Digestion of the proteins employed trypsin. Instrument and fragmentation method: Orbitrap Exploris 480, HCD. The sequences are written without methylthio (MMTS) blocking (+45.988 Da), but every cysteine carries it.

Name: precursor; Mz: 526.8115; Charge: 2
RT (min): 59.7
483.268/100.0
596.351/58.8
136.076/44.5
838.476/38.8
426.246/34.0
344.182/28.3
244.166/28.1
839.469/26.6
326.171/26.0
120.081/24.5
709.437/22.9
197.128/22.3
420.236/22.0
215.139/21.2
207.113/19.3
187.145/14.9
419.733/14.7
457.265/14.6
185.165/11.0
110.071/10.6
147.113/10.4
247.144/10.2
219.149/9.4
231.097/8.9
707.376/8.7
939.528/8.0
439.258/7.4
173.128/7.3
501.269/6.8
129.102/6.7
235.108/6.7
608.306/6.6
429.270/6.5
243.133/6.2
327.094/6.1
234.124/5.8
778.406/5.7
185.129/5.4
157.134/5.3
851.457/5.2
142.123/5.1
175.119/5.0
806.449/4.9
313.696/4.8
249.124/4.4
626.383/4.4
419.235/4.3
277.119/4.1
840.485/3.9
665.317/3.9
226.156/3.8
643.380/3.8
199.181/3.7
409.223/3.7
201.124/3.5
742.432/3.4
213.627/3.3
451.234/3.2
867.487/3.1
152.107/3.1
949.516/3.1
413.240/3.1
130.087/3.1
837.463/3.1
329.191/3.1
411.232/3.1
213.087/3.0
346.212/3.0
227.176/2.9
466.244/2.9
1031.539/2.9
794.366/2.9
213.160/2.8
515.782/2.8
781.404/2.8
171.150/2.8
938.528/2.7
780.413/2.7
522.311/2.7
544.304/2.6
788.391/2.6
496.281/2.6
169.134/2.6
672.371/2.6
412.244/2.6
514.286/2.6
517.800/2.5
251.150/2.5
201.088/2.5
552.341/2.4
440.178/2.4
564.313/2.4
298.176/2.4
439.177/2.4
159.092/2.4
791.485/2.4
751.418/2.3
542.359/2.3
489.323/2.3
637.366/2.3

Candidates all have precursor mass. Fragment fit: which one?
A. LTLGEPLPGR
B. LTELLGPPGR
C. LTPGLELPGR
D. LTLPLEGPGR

B
Totals of matched b and y ions: 6 for A, 11 for B, 5 for C and 5 for D.

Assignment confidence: 99%
Annotation: y1+ 175.119 | a2+ 187.145 | b2-H2O+ 197.128 | int LL-CO 199.181 | int TE-H2O 213.087 | b2+ 215.139 | int LL 227.176 | int TE 231.097 | int EL 243.133 | b3-H2O+ 326.171 | y3+ 329.191 | b3+ 344.182 | y4-NH3+ 409.223 | y8-NH3++ 411.232 | int ELLG 413.240 | y4+ 426.246 | a4+ 429.270 | b4-H2O+ 439.258 | b4+ 457.265 | y5-NH3+ 466.244 | y5+ 483.268 | precursor-H2O++ 517.800 | b5-H2O+ 552.341 | y6+ 596.351 | y7+ 709.437 | y8+ 838.476 | y9+ 939.528